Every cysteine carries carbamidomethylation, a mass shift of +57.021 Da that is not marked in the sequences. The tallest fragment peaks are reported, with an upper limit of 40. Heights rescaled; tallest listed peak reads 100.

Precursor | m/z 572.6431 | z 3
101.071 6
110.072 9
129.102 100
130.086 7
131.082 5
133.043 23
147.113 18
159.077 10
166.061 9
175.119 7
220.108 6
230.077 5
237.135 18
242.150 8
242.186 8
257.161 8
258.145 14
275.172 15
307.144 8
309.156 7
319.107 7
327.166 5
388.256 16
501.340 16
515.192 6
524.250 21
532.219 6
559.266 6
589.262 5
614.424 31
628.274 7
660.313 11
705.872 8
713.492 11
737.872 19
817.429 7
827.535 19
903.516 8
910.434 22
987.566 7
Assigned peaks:
| m/z | ion |
|---|---|
| 101.071 | imm. Q |
| 110.072 | imm. H |
| 129.102 | y1-18 |
| 130.086 | y1-17 |
| 147.113 | y1 |
| 242.186 | b2 |
| 257.161 | y2-18 |
| 258.145 | y2-17 |
| 275.172 | y2 |
| 309.156 | int PTQ-18 |
| 327.166 | int PTQ |
| 559.266 | y4 |
| 589.262 | int PTQFD |
| 660.313 | y5 |
| 705.872 | y12-64^2+ |
| 737.872 | y12^2+ |
Match: LKPTQFDLLTHM(ox)QK (prob. 0.90)
Modifications: oxidation on M12
Molecular formula: C77H126N20O22S
Calculated mass: 1714.9076 Da
Explained intensity: 47%
Backbone bonds with an ion: 5 of 13
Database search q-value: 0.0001
Protein: Integrin alpha-X (Itgax, Q9QXH4)
Organism: Mus musculus

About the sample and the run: This sample is of Mus musculus origin. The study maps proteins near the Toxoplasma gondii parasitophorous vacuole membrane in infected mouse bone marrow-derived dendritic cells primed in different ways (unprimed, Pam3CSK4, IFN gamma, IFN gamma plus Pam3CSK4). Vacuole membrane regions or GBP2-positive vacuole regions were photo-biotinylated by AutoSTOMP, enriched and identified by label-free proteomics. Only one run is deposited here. Protein digestion was performed with trypsin. Fragmentation by HCD; spectra measured on Q Exactive HF.